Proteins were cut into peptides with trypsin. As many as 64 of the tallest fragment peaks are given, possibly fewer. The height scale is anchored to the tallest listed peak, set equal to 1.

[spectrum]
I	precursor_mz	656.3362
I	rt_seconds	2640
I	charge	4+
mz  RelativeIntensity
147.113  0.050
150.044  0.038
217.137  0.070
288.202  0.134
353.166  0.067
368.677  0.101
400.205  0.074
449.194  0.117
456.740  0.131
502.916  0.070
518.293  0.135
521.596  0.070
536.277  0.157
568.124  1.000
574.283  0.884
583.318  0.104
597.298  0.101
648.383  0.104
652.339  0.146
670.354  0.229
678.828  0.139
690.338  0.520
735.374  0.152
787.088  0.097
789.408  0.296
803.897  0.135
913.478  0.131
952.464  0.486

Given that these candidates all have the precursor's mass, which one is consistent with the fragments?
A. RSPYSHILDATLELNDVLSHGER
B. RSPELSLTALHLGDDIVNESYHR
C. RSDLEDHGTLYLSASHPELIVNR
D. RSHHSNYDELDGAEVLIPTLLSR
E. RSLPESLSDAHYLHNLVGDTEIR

Answer: E
Matched b and y fragment ions: 0 for A, 2 for B, 0 for C, 0 for D and 11 for E.

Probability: 99%
Fragment matches: y2 (288.202); y4 (518.293); y6 (690.338); y7 (789.408); b5 (583.318); b6 (670.354); b11²⁺ (597.298); b12²⁺ (678.828); b13²⁺ (735.374); b14²⁺ (803.897); b15³⁺ (574.283); b6-H2O (652.339)